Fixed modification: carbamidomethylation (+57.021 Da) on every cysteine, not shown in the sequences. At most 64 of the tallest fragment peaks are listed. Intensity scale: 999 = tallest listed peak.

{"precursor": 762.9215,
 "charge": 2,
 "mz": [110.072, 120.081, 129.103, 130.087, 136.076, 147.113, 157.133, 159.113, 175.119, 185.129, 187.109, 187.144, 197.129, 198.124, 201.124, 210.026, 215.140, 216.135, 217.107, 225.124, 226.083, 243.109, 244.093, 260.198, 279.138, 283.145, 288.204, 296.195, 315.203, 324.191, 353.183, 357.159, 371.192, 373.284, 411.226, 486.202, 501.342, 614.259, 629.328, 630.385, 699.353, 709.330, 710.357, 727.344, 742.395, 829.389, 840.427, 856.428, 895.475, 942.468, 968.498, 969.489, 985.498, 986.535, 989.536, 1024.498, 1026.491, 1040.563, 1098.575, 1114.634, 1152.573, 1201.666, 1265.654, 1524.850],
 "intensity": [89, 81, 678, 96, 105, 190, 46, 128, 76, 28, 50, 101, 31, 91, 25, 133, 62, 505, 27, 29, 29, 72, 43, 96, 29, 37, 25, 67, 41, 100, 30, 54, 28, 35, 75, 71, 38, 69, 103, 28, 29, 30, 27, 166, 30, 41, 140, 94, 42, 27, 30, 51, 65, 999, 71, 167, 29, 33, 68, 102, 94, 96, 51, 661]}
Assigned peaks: y(1) +K (147.113) | y(2) +I (260.198) | y(3) +L (373.284) | y(4) +Q (501.342) | y(5) +E (630.385) | y(8) +PCV (986.535) | y(9) +K (1114.634) | y(10) +S (1201.666) | b(2) +(pyro)-QL (225.124) | b(3) +V (324.191) | b(4) +S (411.226) | b(8) (895.475) | b(10) +EQ (1152.573) | b(11) +L (1265.654) | y(1)-H2O (129.103) | y(1)-NH3 (130.087) | a(2) (197.129) | a(3) (296.195) | precursor (1524.850) | VSK internal (315.203) | EQL-H2O internal (353.183) | PCV internal (357.159) | EQL internal (371.192) | PCVE internal (486.202) | PCVEQ internal (614.259) | PCVEQL internal (727.344)
Match: (pyro)-QLVSKPCVEQLIK
Confidence: fairly confident, 90%
Mods: cyclisation to pyroglutamate on the N-terminus
Calculated monoisotopic mass: 1523.8382 Da
Backbone bonds with an ion: 9 of 12
Organism: Sordaria macrospora
Order not shown by the fragments: Q1-L2, P6-V8

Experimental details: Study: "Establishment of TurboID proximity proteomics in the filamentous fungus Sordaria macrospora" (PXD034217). Origin (species): Sordaria macrospora. Mycelium ground in liquid nitrogen, lysed, SDS-denatured; biotinylated proteins enriched on Strep-Tactin Sepharose, short SDS-PAGE, in-gel trypsin digest, C18 StageTips; nanoLC C18 50 cm, Q Exactive HF, HCD, label-free quantification (MaxQuant). The sample: material: mycelium; medium: Sordaria Westergaard's medium with 50 nM biotin and 40 mg/L arginine; time: 4 days growth; treatment: biotin boost 10 µM, 30 min; extract: biotin affinity purification (Strep-Tactin). The proteins underwent trypsin digestion. Note that the instrument was Q Exactive HF. Note that fragments of known charge are reported as if singly charged.